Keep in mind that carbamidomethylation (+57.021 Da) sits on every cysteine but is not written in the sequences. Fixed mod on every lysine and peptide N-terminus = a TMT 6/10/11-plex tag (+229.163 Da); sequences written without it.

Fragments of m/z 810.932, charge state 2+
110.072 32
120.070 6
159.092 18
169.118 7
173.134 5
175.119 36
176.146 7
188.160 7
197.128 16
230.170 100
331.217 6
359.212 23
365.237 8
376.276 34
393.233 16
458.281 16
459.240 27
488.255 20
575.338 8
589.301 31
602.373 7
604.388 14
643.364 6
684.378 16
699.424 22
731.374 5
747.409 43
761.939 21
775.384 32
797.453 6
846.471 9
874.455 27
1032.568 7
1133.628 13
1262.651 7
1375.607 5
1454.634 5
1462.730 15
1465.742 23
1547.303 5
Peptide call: EETWVPVFTQR
Confidence: secure
PTMs: only the fixed ones
Formula: C72[13C]4H114N17[15N]O21
Backbone bonds with an ion: 6 of 10
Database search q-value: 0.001
Source protein: Annexin A9 (ANXA9, O76027)
Order not shown by the fragments: P6-Q10
Peak annotations: 175.12 -> y1 +R; 747.41 -> y6; 846.47 -> y7 +V; 1032.57 -> y8 +W; 1133.63 -> y9 +T; 1262.65 -> y10 +E; 359.21 -> b1 +E; 488.26 -> b2 +E; 589.30 -> b3 +T; 775.38 -> b4 +W; 874.46 -> b5 +V; 331.22 -> a1; 159.09 -> immonium W; 230.17 -> intact tag

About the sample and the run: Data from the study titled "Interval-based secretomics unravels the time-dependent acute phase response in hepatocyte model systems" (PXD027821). Species: Homo sapiens. Experimental condition: material: secretome (cell culture supernatant). Enzymatic digestion was performed using trypsin. Instrument: Q Exactive.